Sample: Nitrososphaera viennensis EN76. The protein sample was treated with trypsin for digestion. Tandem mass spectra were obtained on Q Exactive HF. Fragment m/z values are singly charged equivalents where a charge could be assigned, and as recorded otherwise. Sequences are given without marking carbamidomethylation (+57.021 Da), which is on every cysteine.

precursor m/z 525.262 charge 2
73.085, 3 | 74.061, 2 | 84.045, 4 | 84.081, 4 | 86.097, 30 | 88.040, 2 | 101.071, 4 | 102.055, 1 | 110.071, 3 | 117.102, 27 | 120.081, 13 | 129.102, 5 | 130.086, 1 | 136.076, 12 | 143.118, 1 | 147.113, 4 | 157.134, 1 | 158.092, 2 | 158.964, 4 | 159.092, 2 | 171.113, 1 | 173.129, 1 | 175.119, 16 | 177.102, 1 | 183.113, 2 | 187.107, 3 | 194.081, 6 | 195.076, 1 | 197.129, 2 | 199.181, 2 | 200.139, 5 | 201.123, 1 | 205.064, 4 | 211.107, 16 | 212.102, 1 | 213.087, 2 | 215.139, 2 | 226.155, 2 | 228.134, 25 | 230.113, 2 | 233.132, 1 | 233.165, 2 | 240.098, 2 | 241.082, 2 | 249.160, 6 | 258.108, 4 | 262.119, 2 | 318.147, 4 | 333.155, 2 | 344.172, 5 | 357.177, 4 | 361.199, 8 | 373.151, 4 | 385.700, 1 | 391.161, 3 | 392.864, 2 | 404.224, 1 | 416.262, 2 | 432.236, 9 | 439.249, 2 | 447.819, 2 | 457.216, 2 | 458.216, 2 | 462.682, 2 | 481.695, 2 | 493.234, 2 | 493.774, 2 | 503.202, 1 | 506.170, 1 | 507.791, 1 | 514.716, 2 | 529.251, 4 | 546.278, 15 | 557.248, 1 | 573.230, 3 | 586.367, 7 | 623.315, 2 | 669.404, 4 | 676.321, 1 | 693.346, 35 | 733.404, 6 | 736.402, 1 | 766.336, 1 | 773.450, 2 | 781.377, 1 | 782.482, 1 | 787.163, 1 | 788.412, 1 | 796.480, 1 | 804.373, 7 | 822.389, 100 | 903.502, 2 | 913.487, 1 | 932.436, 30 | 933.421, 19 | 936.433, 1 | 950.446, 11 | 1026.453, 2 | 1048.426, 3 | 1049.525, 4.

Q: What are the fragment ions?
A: y1 175.12; y2 361.20; y3 432.24; y4 546.28; y5 693.35; y6 822.39; y7 950.45; b2 228.13; b3 357.18; y1-NH3 158.09; y2-NH3 344.17; y4-NH3 529.25; y5-NH3 676.32; y6-H2O 804.37; y7-H2O 932.44; y7-NH3 933.42; b2-NH3 211.11; a2 200.14; internal-QE-CO 230.11; internal-QE-H2O 240.10; internal-QE 258.11; internal-FN 262.12; internal-FNA 333.16; internal-EFN-H2O 373.15; internal-EFN 391.16; imm(E-H2O) 84.05; imm(Q) 101.07; imm(E) 102.06; imm(F) 120.08; imm(W) 159.09

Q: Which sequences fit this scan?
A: VQEFNAWR (almost certain, 99%)

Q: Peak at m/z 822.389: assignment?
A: m/z: 822.389 | Ion: y6 | Description: the last 6 residues (EFNAWR), charge 1+

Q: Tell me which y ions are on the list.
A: y1, y2, y3, y4, y5, y6 and y7.